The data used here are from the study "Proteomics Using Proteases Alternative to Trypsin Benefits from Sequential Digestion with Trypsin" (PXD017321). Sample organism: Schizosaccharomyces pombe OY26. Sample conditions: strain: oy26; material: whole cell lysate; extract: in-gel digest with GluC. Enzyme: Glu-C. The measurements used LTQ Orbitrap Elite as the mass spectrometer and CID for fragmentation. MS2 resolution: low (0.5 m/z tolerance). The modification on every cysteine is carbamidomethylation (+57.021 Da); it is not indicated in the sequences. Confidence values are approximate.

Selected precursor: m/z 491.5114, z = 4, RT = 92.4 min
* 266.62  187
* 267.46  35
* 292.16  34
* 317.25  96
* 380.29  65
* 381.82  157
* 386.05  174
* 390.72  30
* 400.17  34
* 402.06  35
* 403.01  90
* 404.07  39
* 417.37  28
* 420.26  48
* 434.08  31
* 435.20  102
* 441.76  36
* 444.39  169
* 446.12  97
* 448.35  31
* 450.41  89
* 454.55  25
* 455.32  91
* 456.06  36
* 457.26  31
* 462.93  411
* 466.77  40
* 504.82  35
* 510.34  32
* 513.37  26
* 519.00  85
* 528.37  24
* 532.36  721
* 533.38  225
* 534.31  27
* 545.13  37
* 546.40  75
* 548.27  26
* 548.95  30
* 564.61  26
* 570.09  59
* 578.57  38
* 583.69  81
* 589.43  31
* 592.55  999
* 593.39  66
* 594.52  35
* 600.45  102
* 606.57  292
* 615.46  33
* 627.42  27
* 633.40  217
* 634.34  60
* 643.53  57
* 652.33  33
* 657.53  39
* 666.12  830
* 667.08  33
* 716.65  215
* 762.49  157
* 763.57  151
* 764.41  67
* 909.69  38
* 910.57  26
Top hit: KYQSGKSAWFFTPLRF
Estimated confidence: 0.98
Modifications: none
Calculated mass: 1962.0152 Da
Mass error: +0.7 ppm
Share of listed intensity explained: 57%
Cleavages seen: 7 of 15
Protein match: Large ribosomal subunit protein eL27A (rpl2701, O14388)
Residues: 121-136
Taxon: Schizosaccharomyces pombe
Measured neutral mass: 1962.016 Da
Residues whose order the peaks leave open: K1-Y2, S4-W9, L14-F16
Marked peaks: {"266.62": "y4++", "292.16": "b2", "317.25": "y5++", "420.26": "b3", "435.20": "y3", "444.39": "b11+++", "519.00": "b9++", "532.36": "y4", "533.38": "y4 13C", "592.55": "b10++", "633.40": "y5", "634.34": "y5 13C", "666.12": "b11++", "716.65": "b12++", "762.49": "y6-H2O or b7-NH3"}